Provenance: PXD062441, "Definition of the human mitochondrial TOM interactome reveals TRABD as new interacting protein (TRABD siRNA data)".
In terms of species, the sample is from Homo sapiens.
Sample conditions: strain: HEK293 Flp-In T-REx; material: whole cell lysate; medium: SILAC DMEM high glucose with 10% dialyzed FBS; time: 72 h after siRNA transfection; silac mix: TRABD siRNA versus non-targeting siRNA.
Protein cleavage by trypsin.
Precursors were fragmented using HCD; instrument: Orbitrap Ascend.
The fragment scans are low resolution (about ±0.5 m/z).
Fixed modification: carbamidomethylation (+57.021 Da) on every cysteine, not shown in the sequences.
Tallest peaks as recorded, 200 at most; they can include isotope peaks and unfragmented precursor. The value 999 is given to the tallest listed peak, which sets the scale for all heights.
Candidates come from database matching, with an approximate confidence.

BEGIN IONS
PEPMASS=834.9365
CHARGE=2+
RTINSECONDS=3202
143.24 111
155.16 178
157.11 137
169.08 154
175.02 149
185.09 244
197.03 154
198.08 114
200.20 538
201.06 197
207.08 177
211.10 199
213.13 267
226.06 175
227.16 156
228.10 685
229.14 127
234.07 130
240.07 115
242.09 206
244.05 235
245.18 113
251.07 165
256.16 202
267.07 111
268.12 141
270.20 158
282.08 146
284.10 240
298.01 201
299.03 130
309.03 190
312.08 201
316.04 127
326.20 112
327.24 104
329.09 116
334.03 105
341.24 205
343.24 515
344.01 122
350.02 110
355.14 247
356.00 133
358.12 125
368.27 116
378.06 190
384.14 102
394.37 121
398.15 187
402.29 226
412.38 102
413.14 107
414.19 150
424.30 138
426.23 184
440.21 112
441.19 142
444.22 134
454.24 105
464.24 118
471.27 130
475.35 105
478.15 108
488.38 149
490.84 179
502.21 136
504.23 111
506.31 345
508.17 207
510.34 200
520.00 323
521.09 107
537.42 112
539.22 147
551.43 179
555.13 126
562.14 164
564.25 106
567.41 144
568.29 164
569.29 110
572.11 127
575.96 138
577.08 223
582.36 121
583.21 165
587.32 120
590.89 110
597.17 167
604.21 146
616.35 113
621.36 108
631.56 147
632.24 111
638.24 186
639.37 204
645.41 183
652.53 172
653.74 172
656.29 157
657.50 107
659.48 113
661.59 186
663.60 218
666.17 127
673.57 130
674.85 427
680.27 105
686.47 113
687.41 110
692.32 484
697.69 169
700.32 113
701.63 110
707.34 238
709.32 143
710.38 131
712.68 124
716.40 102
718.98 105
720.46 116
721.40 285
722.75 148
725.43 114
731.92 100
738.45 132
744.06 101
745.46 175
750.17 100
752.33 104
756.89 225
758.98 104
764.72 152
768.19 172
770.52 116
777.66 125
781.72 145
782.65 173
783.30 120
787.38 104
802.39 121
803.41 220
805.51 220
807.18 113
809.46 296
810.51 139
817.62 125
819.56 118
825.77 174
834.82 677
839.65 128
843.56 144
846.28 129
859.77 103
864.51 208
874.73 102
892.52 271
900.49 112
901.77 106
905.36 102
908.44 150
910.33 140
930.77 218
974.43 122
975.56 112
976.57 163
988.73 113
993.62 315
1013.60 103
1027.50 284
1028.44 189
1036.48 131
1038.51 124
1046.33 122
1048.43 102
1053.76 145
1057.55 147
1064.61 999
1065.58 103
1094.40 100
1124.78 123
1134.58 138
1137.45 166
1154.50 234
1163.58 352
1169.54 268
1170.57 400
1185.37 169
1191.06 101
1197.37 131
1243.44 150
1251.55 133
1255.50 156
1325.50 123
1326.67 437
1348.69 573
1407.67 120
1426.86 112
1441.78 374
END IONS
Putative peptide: NLDYVATSIHEAVTK[Label:13C(6)15N(2)] (99%)
PTMs: a heavy SILAC label on K15
Molecular formula: C67[13C]6H117N17[15N]2O25
Calculated mass: 1667.8610 Da
Error: -1.5 ppm
Share of listed intensity explained: 20%
Protein's organism: Homo sapiens
Observed mass: 1667.858 Da
Labelled peaks: 155.16 y1+; 256.16 y2+; 355.14 y3+; 426.23 y4+; 692.32 y6+; 805.51 y7+; 892.52 y8+; 993.62 y9+; 1064.61 y10+; 1163.58 y11+; 1326.67 y12+; 1441.78 y13+; 228.10 b2+; 343.24 b3+; 506.31 b4+; 864.51 b8+; 211.10 b2-NH3+; 326.20 b3-NH3+; 587.32 b5-H2O+; 200.20 a2+; 1065.58 y10+ iso1